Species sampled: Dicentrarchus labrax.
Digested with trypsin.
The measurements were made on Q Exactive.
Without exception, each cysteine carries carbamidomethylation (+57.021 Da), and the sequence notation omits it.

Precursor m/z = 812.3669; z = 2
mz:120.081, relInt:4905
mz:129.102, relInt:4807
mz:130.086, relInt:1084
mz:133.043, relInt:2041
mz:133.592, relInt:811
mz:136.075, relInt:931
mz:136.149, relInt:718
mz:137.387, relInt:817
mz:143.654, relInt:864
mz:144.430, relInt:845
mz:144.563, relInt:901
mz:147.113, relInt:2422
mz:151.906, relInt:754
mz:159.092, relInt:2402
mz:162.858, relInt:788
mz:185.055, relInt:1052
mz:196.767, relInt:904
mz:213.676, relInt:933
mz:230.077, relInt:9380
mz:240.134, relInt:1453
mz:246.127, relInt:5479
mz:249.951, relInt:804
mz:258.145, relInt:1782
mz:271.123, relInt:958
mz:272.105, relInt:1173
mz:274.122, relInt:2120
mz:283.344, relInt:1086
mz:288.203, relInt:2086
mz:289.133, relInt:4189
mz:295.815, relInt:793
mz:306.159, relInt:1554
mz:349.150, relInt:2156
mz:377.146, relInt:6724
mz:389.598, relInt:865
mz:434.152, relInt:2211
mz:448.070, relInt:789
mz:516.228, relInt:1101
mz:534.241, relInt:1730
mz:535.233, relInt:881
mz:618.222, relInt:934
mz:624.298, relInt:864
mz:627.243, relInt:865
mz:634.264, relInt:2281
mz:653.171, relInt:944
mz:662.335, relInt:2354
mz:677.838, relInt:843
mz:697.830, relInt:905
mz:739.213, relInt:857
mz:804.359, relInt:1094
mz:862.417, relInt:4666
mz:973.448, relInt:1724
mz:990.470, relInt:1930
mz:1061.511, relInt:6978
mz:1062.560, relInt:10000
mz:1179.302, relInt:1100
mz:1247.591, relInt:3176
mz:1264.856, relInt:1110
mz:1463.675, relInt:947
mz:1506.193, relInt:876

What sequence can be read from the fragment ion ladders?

The neutral mass is 1622.719 Da for the 2+ precursor at m/z 812.3669.

Start at 19.018 (water plus a proton) and follow the y series from the C-terminus:
y1 147.113: +128.095 = K
y 534.241: +387.128 = residues left unassigned
y 662.335: +128.094 = K
y 862.417: +200.082 = a gap (could be A + E, in either order)
y 990.470: +128.053 = Q
y 1061.511: +71.041 = A
y 1247.591: +186.080 = W
End of the y ladder to MH+: 376.14 = residues left unassigned

b series, reading in from the N-terminus, initial value a proton (1.007):
b2 230.077: +229.070 = a gap (could be D + N, in either order)
b3 377.146: +147.069 = F
b5 634.264: +257.118 = a gap (could be A + W, or E + K, or E + Q, in either order)

So far the sequence reads [gap 229.070]FWAQ[gap 200.082]K[gap 387.128]K, with masses in place of the unread parts.

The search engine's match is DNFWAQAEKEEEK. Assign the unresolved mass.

DN weighs 229.070, for the gap of 229.070.
AE weighs 200.080, for the gap of 200.082.
EEE weighs 387.128, for the gap of 387.128.
The peptide's calculated mass is 1622.721 Da.

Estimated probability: 0.99
Peak identities: 230.077 = b2, 1061.511 = y9, 377.146 = b3, 120.081 = imm. F, 129.102 = y1-H2O, 862.417 = y7, 1247.591 = y10, 147.113 = y1, 159.092 = imm. W, 662.335 = y5, 634.264 = b5, 349.150 = a3, 990.470 = y8, 258.145 = y2-H2O, 534.241 = y4, 973.448 = y8-NH3, 516.228 = y4-H2O, 130.086 = y1-NH3, 697.830 = y11++, 624.298 = y10++